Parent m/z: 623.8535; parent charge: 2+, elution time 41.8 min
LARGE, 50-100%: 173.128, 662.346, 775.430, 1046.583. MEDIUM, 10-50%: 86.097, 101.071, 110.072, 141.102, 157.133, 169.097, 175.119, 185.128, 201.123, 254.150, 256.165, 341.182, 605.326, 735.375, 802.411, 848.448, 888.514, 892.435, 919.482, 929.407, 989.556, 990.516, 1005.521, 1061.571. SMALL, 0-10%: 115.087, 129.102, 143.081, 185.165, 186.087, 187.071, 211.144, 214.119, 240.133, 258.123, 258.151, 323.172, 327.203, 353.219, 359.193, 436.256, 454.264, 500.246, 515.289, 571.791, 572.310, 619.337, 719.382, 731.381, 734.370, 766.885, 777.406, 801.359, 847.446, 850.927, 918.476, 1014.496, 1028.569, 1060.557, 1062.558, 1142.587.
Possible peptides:
1. TVGTLLGSEITR: 99%
Mods: none
Precursor error: -0.3 ppm
Cleavages seen: 7 of 11
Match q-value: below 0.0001
Taxon: Amycolatopsis mediterranei
Neutral mass: 1245.692 Da
Order not shown by the fragments: T1-V2, S8-T11
Peak assignments: 173.128 = a2, 1046.583 = y10, 662.346 = y6, 775.430 = y7, 86.097 = immonium L/I, 201.123 = b2, 888.514 = y8, 175.119 = y1, 341.182 = b4-H2O, 989.556 = y9, 605.326 = y5, 240.133 = b3-H2O, 1028.569 = y10-H2O, 454.264 = b5-H2O, 359.193 = b4
Probable co-eluting peptide: ALAAALDLETTR, charge 2, m/z 622.85; its peaks: 185.128 = b2, 256.165 = b3, 327.203 = b4, 619.337 = y5, 734.370 = y6, 847.446 = y7, 1060.557 = y10

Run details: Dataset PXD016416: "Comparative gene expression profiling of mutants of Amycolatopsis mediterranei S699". The origin of the sample is Amycolatopsis mediterranei S699. Recorded for this sample: material: cells. The peptides result from digestion with trypsin. The instrument was Q Exactive.